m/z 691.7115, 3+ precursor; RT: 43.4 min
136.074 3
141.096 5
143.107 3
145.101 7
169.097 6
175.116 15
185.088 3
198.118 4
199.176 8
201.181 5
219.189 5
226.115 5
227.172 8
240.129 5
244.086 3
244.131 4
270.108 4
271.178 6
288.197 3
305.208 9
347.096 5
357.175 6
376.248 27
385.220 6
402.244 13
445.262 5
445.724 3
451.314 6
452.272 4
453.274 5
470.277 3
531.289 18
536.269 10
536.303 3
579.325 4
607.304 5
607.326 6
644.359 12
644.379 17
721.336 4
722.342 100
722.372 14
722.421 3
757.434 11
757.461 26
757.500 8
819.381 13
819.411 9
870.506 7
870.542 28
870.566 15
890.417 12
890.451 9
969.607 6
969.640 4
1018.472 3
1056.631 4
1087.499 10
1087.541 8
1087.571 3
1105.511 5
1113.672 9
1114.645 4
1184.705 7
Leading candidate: [iTRAQ8plex]-AC[Carbamidomethyl]ANPAAGSVILLENLR (0.90)
Modifications: an iTRAQ 8-plex tag on the N-terminus and carbamidomethylation on C2 | Intensity explained: 36% | Backbone bonds with an ion: 13 of 16 | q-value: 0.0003 | Stretches of unproven order: C2-A3, N4-A6
Ion assignments:
- 175.116: y1
- 244.131: internal GSV
- 271.178: y2-NH3
- 288.197: y2
- 357.175: internal LEN
- 376.248: b1
- 385.220: y3-NH3
- 402.244: y3
- 531.289: y4
- 579.325: a3
- 607.326: b3
- 644.379: y5
- 757.461: y6
- 870.542: y7
- 969.607: y8
- 1056.631: y9
- 1087.499: b9-NH3
- 1113.672: y10
- 1184.705: y11

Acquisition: Taxonomy: Felis catus. Recorded for this sample: time: 7 days post-infection. Digest: trypsin. Instrument used: TripleTOF 5600.